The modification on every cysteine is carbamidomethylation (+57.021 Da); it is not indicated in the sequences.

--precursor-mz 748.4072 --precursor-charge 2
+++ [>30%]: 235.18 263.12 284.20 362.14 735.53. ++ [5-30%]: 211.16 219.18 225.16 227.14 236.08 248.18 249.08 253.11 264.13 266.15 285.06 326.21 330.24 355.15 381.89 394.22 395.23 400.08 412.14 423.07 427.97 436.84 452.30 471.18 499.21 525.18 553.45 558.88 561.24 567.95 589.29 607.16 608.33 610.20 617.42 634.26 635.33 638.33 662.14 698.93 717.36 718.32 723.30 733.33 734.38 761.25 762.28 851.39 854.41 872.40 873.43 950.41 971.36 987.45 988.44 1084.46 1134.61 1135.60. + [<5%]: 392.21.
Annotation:
m/z 235.18: a2
m/z 263.12: b2
m/z 266.15: y2-H2O
m/z 284.20: y2
m/z 362.14: b3
m/z 394.22: y3-H2O
m/z 412.14: y3
m/z 436.84: y7 2+
m/z 525.18: y4
m/z 558.88: y9-H2O 2+
m/z 567.95: y9 2+
m/z 617.42: y10 2+
m/z 638.33: y5
m/z 698.93: y11 2+
m/z 717.36: y6-H2O
m/z 733.33: a6
m/z 735.53: y6
m/z 761.25: b6
m/z 762.28: b6 isotope
m/z 854.41: y7-H2O
m/z 872.40: y7
m/z 873.43: y7 isotope
m/z 971.36: b8
m/z 987.45: y8
m/z 988.44: y8 isotope
m/z 1084.46: b9
m/z 1134.61: y9
m/z 1135.60: y9 isotope
Match: VYVFDHPLIQHK - confident
Mods: none
Elemental formula: C72H106N18O17
Matched intensity: 70%
Bonds covered: 10 of 11
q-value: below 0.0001
Source protein: Uracil phosphoribosyltransferase (upp, P39149)
Position in protein: 4-15

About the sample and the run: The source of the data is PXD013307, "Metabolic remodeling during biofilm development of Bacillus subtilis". The origin of the sample is Bacillus subtilis subsp. subtilis NCIB 3610 = ATCC 6051 = DSM 10. The sample: strain: NCIB 3610; material: pellicle biofilm cells; time: 32 h. Proteins were digested with trypsin. The spectra were recorded with HCD fragmentation. Low-resolution MS/MS; allow 0.5 m/z on fragment masses.